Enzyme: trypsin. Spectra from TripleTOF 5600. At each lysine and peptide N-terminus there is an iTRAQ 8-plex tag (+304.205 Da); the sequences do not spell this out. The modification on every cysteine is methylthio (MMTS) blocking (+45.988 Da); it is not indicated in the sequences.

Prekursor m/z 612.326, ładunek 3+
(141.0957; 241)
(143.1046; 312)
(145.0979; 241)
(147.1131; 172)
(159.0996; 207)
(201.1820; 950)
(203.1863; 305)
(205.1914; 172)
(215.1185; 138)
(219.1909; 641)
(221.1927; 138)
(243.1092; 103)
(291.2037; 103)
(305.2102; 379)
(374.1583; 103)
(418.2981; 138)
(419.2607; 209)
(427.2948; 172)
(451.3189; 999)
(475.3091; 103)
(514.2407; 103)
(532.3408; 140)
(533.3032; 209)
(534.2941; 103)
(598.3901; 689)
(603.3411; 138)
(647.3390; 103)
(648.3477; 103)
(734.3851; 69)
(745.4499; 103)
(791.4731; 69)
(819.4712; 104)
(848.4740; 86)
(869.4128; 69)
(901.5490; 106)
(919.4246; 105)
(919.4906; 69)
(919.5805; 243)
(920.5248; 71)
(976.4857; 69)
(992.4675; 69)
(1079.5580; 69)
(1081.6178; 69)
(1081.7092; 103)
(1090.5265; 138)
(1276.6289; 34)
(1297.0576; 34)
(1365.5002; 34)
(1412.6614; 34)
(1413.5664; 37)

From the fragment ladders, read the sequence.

The precursor's neutral mass is 1833.956 Da, given m/z 612.326 and charge 3+.

y ions in order from the C-terminus, measured from water plus a proton (19.018):
y1 451.3189: +432.3011 = K(+304.21)
y2 598.3901: +147.0712 = F
y3 745.4499: +147.0598 = F
Going from the last y ion to the whole peptide (MH+): 1089.51 = unidentified residues

Take a proton (1.007) as the start and read the b series from the N-terminus:
b1 419.2607: +418.2534 = N with the terminal +304.21
b2 533.3032: +114.0425 = N
b3 647.3390: +114.0358 = N
b4 734.3851: +87.0461 = S
b6 976.4857: +242.1006 = a gap, perhaps N + Q
b7 1090.5265: +114.0408 = N
Gap between the last b ion and the whole peptide (MH+, less water): 726.43 = unidentified residues

Combined: NNNS{242.1006}NFFK. These steps give only the mass of each gap.

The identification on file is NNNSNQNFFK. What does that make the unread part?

- NQ: calculated 242.102, observed 242.1006
Calculated mass 1833.958 Da; observed 1833.956 Da.

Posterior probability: 0.99
Peak annotations: 451.32 [y1], 598.39 [y2], 419.26 [b1], 533.30 [b2], 1090.53 [b7], 647.34 [b3], 745.45 [y3], 976.49 [b6], 734.39 [b4]